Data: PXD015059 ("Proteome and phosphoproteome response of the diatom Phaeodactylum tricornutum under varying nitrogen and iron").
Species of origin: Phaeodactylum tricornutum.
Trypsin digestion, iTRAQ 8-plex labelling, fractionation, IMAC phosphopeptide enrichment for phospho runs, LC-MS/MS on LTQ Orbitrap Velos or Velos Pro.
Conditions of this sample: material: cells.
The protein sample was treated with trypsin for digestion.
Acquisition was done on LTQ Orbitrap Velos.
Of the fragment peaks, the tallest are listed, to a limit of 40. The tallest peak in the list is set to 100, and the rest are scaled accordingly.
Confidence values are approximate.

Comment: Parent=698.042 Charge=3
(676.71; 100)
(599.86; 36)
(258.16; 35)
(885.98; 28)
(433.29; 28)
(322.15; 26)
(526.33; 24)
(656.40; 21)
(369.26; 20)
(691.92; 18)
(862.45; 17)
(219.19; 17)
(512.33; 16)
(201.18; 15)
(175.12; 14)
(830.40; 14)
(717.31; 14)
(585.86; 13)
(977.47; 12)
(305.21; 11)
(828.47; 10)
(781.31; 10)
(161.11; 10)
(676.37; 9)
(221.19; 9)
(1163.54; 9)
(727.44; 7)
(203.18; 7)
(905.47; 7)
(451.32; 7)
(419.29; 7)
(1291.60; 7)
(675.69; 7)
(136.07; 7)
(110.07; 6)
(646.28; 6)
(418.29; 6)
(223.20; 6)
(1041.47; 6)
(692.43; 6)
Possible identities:
1. [+304.2054]-K[+304.2054]QWFLAASDDM[+15.9949]R (99%)
Modifications: an iTRAQ 8-plex tag on the N-terminus, an iTRAQ 8-plex tag on K1 and oxidation on M11
Share of listed intensity explained: 73%
Bonds covered: 10 of 11
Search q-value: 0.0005
Protein: Beta'-coat protein (PTTT1_LOCUS12462, A0A8J9X1M2)
Measured neutral mass: 2091.104 Da
Order not fixed by the main ion series: S8-D9
Peak assignments: 175.12: y1; 258.16: y2-CH4SO; 305.21: intact tag; 322.15: y2; 369.26: b1^2+; 433.29: b2^2+; 526.33: b3^2+; 599.86: b4^2+; 646.28: y6-CH4SO; 656.40: b5^2+; 676.71: precursor-CH4SO^3+; 691.92: b6^2+; 717.31: y7-CH4SO; 727.44: b7^2+; 781.31: y7; 828.47: b9^2+; 830.40: y8-CH4SO; 885.98: b10^2+; 977.47: y9-CH4SO; 1041.47: y9; 1163.54: y10-CH4SO; 1291.60: y11-CH4SO